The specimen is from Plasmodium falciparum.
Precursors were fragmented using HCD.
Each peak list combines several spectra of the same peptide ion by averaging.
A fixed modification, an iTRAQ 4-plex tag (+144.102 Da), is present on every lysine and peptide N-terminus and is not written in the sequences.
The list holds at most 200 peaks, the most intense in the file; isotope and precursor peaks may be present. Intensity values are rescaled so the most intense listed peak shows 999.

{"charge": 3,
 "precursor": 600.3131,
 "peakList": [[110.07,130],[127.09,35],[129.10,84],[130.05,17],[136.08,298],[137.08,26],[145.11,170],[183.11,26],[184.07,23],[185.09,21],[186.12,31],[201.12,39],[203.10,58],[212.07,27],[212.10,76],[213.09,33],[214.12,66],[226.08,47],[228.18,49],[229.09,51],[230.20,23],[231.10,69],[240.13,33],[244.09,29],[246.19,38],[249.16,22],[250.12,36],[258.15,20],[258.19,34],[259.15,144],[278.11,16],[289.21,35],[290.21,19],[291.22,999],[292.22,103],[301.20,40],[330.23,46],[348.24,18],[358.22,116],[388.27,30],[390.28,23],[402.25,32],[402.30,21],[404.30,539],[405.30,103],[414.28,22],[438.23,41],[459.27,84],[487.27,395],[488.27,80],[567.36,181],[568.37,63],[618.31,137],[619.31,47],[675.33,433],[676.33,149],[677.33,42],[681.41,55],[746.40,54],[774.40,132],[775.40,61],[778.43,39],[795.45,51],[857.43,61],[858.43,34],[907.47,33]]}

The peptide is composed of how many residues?
13 residues in total.

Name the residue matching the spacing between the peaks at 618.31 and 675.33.
Peak-to-peak difference 57.02; matches glycine (G), residue mass 57.02.

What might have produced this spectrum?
{"NVEMGVTENNYIK": "99%"}

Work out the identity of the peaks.
136.08: imm(Y); 137.08: imm(Y) isotope; 145.11: cleaved tag; 183.11: int(VT-H2O); 201.12: int(VT); 203.10: int(TE-CO); 213.09: int(TE-H2O); 226.08: int(EN-H2O); 229.09: int(NN); 231.10: int(TE); 240.13: int(GVT-H2O); 244.09: int(EN); 250.12: int(NY-CO); 258.15: int(GVT); 259.15: b1; 278.11: int(NY); 291.22: y1; 292.22: y1 isotope; 330.23: a2; 358.22: b2; 404.30: y2; 405.30: y2 isotope; 438.23: y10^3+; 459.27: a3; 487.27: b3; 488.27: b3 isotope; 567.36: y3; 568.37: y3 isotope; 618.31: b4; 619.31: b4 isotope; 675.33: b5; 676.33: b5 isotope; 677.33: b5 2nd isotope; 681.41: y4; 746.40: a6; 774.40: b6; 775.40: b6 isotope; 778.43: y5-NH3; 795.45: y5; 857.43: b7-H2O; 858.43: b7-H2O isotope; 907.47: y6-NH3